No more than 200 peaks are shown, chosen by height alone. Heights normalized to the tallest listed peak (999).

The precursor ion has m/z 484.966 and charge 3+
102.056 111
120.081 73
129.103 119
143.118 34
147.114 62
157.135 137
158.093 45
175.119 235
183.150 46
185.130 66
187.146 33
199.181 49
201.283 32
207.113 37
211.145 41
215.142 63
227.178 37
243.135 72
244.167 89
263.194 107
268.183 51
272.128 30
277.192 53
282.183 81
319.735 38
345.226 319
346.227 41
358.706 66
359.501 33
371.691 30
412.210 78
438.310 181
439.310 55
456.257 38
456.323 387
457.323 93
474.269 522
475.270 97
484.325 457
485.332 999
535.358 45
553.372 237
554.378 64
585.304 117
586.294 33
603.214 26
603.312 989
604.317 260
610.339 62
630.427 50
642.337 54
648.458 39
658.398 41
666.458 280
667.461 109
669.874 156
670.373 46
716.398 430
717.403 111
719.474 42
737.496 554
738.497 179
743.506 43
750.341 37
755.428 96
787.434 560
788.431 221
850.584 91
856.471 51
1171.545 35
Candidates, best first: {"KLITPIAIEEGLR": 0.99}
Modified residues: none
Elemental formula: C66H117N17O19
Intensity explained: 71%
Bond coverage: 8 of 12
Measured neutral mass: 1451.876 Da
Assigned peaks:
175.119: y_1
345.226: y_3
474.269: y_4
603.312: y_5
716.398: y_6
358.706: y_6++
787.434: y_7
456.323: b_4
553.372: b_5
277.192: b_5++
666.458: b_6
737.496: b_7
850.584: b_8
158.093: y_1-NH3
456.257: y_4-H2O
585.304: y_5-H2O
586.294: y_5-NH3
438.310: b_4-H2O
535.358: b_5-H2O
268.183: b_5-H2O++
157.135: internal IA-CO
183.150: internal PI-CO
185.130: internal IA
187.146: internal IT-CO
199.181: internal LI-CO
211.145: internal PI
215.142: internal IT
227.178: internal LI
243.135: internal IE
282.183: internal PIA
102.056: imm E
346.227: y_3 M+1
439.310: b_4-H2O M+1
457.323: b_4 M+1
475.270: y_4 M+1
554.378: b_5 M+1
604.317: y_5 M+1
667.461: b_6 M+1
717.403: y_6 M+1
738.497: b_7 M+1
788.431: y_7 M+1

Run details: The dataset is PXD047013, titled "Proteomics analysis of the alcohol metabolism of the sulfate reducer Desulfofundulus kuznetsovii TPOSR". Species sampled: Desulfofundulus sp. TPOSR. Conditions of this sample: strain: TPOSR (DSM 110707); genome: GCF_011393055.1; material: cells; treatment: lactate (20 mM) as electron donor; time: mid-exponential phase. Protein digestion was performed with trypsin. Data were collected with HCD fragmentation on Orbitrap Exploris 480.